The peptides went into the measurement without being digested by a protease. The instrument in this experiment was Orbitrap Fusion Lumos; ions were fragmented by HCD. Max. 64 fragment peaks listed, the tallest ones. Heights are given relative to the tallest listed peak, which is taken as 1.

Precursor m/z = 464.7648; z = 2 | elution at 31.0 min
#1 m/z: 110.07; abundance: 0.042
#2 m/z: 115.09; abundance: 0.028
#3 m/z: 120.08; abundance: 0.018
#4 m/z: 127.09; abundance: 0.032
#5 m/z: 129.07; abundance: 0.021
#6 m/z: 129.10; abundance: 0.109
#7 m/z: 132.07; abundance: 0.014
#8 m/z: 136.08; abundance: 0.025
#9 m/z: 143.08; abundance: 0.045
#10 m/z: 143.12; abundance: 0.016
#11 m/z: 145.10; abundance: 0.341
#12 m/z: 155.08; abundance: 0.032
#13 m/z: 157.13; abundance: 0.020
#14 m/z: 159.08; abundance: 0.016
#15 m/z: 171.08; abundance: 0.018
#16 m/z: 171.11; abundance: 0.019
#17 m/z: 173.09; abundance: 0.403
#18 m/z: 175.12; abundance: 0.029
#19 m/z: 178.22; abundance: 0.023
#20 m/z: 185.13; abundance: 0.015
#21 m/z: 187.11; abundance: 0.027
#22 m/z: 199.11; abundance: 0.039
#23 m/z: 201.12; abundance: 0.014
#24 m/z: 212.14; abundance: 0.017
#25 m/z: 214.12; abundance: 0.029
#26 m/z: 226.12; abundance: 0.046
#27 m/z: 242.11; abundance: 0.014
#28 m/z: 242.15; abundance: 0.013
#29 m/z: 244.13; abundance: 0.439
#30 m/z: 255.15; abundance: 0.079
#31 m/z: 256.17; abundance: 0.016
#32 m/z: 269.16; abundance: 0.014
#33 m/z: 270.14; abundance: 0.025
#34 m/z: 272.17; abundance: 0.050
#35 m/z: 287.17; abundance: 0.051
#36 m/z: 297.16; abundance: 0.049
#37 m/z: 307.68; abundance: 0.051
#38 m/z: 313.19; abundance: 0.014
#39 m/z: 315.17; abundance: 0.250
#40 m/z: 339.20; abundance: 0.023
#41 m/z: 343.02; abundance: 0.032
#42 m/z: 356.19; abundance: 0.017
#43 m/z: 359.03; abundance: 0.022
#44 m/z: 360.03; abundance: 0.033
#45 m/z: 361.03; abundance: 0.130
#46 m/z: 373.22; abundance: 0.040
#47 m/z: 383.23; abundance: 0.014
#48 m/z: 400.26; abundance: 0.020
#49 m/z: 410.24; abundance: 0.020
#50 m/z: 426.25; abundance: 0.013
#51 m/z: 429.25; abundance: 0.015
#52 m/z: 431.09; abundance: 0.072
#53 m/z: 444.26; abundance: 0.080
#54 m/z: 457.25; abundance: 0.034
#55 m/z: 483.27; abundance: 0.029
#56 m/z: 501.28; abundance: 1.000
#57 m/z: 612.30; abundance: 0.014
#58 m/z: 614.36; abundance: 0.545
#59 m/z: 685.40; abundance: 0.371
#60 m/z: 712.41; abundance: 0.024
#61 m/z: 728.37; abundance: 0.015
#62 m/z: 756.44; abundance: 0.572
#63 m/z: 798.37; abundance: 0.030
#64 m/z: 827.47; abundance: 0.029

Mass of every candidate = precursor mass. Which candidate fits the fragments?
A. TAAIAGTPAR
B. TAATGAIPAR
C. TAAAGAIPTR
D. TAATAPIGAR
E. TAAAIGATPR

Answer E: TAAAIGATPR.

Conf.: 99%
Ions assigned: 115.09 is AA-CO internal, 129.07 is GA internal, 143.08 is AA internal, 143.12 is IG-CO internal, 145.10 is a2, 155.08 is b2-H2O, 157.13 is AI-CO internal, 171.11 is IG internal, 173.09 is b2, 175.12 is y1, 185.13 is AI internal, 199.11 is TP internal, 214.12 is AAA internal, 226.12 is b3-H2O, 242.15 is AIG internal, 244.13 is b3, 255.15 is y2-NH3, 256.17 is AAI internal, 270.14 is ATP internal, 272.17 is y2, 287.17 is a4, 297.16 is b4-H2O, 307.68 is y6++, 313.19 is AAIG internal, 315.17 is b4, 356.19 is y3-NH3, 373.22 is y3, 410.24 is b5-H2O, 426.25 is y4-H2O, 444.26 is y4, 483.27 is y5-H2O, 501.28 is y5, 614.36 is y6, 685.40 is y7, 756.44 is y8, 827.47 is y9